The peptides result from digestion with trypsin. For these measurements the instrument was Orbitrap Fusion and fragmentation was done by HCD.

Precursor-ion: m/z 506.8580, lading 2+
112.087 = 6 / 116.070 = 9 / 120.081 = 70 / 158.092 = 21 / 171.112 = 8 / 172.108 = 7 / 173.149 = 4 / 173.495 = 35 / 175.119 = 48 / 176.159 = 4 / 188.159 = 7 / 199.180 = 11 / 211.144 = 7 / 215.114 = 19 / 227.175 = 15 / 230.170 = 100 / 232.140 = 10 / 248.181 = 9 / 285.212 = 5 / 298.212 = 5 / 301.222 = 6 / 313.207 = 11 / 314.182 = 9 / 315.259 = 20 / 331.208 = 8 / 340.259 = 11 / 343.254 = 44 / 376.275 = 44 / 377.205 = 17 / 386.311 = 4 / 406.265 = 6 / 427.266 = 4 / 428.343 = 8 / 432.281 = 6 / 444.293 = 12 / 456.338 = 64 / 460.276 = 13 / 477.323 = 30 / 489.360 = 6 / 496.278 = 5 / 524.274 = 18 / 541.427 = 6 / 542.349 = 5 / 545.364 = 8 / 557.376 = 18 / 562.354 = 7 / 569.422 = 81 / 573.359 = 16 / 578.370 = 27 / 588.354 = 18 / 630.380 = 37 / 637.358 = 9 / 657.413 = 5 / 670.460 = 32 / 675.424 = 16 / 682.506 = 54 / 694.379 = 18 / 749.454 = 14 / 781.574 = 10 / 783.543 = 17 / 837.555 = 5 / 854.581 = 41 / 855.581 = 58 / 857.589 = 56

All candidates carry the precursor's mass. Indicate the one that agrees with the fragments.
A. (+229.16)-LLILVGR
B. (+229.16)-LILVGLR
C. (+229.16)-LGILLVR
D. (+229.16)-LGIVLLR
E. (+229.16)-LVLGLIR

Choice A ((+229.16)-LLILVGR).

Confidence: 0.99
Peak annotations: 112.087 (Imm-R-NH3); 158.092 (y1-NH3); 175.119 (y1); 215.114 (y2-NH3); 230.170 (cleaved tag); 232.140 (y2); 314.182 (y3-NH3); 315.259 (a1); 331.208 (y3); 340.259 (internal LIL); 343.254 (b1); 427.266 (y4-NH3); 428.343 (a2); 444.293 (y4); 456.338 (b2); 541.427 (a3); 557.376 (y5); 569.422 (b3); 670.460 (y6); 682.506 (b4); 781.574 (b5)
Likely also present: (+229.16)-M(+15.99)FLGFPTTK(+229.16) (3+), giving 376.275 (y1); 477.323 (y2); 524.274 (b2); 578.370 (y3); 637.358 (b3); 675.424 (y4); 694.379 (b4)